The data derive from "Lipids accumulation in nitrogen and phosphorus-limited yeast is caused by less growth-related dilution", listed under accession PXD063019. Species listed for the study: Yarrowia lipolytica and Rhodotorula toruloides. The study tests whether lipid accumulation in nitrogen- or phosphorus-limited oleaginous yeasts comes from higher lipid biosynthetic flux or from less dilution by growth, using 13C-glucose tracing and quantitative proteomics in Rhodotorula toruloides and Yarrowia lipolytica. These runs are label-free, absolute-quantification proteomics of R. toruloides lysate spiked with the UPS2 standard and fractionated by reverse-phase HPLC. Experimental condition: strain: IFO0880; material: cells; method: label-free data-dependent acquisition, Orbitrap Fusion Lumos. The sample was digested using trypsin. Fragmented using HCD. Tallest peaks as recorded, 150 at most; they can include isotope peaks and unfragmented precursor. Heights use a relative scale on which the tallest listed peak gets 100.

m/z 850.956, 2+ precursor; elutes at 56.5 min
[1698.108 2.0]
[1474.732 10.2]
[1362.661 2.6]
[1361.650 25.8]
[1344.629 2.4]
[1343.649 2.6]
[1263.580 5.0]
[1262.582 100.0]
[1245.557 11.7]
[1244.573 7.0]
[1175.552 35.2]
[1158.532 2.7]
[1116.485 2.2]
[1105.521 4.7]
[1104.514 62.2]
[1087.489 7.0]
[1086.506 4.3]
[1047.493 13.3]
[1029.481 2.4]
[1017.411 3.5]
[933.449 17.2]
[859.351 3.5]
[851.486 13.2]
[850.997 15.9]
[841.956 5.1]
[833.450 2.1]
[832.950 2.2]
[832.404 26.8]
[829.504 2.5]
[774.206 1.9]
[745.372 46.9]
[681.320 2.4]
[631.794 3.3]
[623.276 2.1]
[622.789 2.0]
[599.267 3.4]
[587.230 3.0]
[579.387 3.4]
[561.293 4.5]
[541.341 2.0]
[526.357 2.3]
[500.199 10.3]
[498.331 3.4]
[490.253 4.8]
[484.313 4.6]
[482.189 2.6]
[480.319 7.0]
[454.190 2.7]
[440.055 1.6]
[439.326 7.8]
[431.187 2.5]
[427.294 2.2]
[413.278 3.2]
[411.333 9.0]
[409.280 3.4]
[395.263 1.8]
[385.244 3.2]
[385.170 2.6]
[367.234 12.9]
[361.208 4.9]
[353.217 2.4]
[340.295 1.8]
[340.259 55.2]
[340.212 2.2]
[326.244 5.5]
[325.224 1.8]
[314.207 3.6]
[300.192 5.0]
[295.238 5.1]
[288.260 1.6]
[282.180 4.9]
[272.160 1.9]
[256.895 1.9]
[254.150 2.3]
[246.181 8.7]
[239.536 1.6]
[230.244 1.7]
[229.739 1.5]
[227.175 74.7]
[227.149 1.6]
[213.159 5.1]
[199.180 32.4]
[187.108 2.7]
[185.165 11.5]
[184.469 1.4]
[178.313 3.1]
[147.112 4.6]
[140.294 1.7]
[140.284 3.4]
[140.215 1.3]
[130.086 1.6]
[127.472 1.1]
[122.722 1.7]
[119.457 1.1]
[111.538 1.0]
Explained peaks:
y1 147.112
y2 246.181
y3 361.208
y4 490.253
y5 561.293
y7 745.372
y8 832.404
y9 933.449
y10 1047.493
y11 1104.514
y12 1175.552
y13 1262.582
y13(2+) 631.794
y14 1361.650
y15 1474.732
b2 227.175
b3 340.259
b4 439.326
b5 526.357
y1-17 130.086
y10-18 1029.481
y11-18 1086.506
y11-17 1087.489
y12-17 1158.532
y13-18 1244.573
y13-17 1245.557
y13-18(2+) 622.789
y13-17(2+) 623.276
y14-18 1343.649
y14-17 1344.629
b6-18 579.387
a2 199.180
a4 411.333
p-18(2+) 841.956
int LV-28 185.165
int VS 187.108
int LV 213.159
int LVS-18 282.180
int LVS 300.192
int LLV 326.244
int PSAE 385.170
int PSAED 500.199
int PSAEDV 599.267
y11+i 1105.521
y13+i 1263.580
y14+i 1362.661
Candidate: LLLVSAGNTSPSAEDVK (almost certain, 99%)
Mods: none
Molecular formula: C73H125N19O27
Calculated monoisotopic mass: 1699.8992 Da
Explained intensity: 81%
Cleavages seen: 14 of 16
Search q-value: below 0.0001
Peptide ends: one end was not made by the enzyme
Order not shown by the fragments: P11-S12